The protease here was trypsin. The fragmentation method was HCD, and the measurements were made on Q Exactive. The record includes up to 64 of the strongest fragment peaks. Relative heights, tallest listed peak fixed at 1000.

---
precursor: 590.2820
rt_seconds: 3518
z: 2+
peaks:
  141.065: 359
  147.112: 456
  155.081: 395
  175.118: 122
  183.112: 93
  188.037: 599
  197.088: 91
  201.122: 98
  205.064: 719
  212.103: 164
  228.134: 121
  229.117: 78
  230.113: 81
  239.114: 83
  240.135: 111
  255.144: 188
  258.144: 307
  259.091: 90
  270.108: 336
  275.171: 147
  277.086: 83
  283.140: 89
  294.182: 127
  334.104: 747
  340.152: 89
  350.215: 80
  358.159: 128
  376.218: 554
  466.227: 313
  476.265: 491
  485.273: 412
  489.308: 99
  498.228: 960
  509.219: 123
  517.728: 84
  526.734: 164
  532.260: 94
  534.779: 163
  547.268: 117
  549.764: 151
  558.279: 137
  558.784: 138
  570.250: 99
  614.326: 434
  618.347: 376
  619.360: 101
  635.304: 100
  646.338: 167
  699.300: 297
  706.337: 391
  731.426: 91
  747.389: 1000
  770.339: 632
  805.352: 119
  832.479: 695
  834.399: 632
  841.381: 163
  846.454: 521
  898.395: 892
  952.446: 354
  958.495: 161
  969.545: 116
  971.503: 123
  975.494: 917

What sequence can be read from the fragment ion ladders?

A precursor at m/z 590.2820 with charge 2+ means a neutral mass of 1178.549 Da.

Reading the y ions from the C-terminus, with water plus a proton (19.018) as the start:
y1 147.112: +128.094 = K
y2 275.171: +128.059 = Q
y3 376.218: +101.047 = T
y4 489.308: +113.090 = L/I
y5 618.347: +129.039 = E
y6 747.389: +129.042 = E
y7 846.454: +99.065 = V
y8 975.494: +129.040 = E
Last y ion to MH+: 204.06 = a gap that fits C + T, or G + M(+15.99) (order open)

From a start of one proton (1.007), the b ions read from the N-terminal end:
b2 205.064: +204.057 = a gap that fits C + T, or G + M(+15.99) (order open)
b3 334.104: +129.040 = E

Putting the steps together: <204.057>EVEELTQK. This is not a full sequence. I and L are not distinguished.

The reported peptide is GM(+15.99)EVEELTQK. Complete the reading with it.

GM(+15.99) accounts for the 204.057 gap (calc. 204.057).
Calculated mass 1178.549 Da; observed 1178.549 Da.

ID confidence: very strong
Peak identities: 747.389 = y6 | 975.494 = y8 | 334.104 = b3 | 205.064 = b2 | 376.218 = y3 | 846.454 = y7 | 147.112 = y1 | 618.347 = y5 | 141.065 = b2-CH4SO | 270.108 = b3-CH4SO | 258.144 = y2-NH3 | 275.171 = y2 | 558.784 = prec-CH4SO++ isotope | 558.279 = prec-CH4SO++ | 358.159 = internal-EVE | 489.308 = y4 | 340.152 = internal-EVE-H2O